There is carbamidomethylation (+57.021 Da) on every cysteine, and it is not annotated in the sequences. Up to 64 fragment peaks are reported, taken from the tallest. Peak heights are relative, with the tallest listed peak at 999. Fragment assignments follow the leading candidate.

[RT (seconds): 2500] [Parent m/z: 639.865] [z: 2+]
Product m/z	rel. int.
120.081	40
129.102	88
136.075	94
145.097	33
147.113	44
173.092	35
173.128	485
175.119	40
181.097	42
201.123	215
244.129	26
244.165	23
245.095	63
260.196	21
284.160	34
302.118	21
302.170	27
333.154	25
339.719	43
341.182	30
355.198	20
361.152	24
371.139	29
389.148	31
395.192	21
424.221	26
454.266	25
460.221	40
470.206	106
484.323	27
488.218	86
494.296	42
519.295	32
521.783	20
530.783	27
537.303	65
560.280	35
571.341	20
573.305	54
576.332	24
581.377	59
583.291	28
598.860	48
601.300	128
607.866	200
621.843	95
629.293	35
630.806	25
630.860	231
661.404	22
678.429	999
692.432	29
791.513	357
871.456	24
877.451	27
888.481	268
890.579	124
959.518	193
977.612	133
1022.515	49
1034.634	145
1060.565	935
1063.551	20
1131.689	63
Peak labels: 175.119 y1, 484.323 y4, 581.377 y5, 678.429 y6, 339.719 y6^2, 791.513 y7, 890.579 y8, 977.612 y9, 1034.634 y10, 1131.689 y11, 245.095 b2, 302.118 b3, 389.148 b4, 488.218 b5, 601.300 b6, 661.404 y6-NH3, 181.097 b2-CH4SO, 371.139 b4-H2O, 424.221 b5-CH4SO, 470.206 b5-H2O, 537.303 b6-CH4SO, 583.291 b6-H2O, 361.152 a4, 460.221 a5, 573.305 a6, 607.866 precursor-CH4SO^2, 630.860 precursor-H2O^2, 244.129 internal GSV, 341.182 internal PGSV, 454.266 internal PGSVI
Rank 1: M(ox)PGSVIPPPLVR
Estimated confidence: secure, 99%
Modified residues: oxidation on M1; Matched intensity: 51%; Bond coverage: 9 of 11; Organism: Homo sapiens; Neutral mass: 1277.715 Da; Order not fixed by the main ion series: P9-V11

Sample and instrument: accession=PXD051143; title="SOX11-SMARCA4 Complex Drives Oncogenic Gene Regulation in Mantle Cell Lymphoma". The sample is from Homo sapiens. Sample conditions: strain: JVM2; material: nuclear protein extract; genotype: BioID2-SOX11 fusion; treatment: doxycycline 0.1 ug/mL and biotin 50 uM; time: 24 h; extract: streptavidin pull-down of biotinylated proteins. Digestion enzyme: trypsin. The measurements used Orbitrap Fusion Lumos as the mass spectrometer and HCD for fragmentation.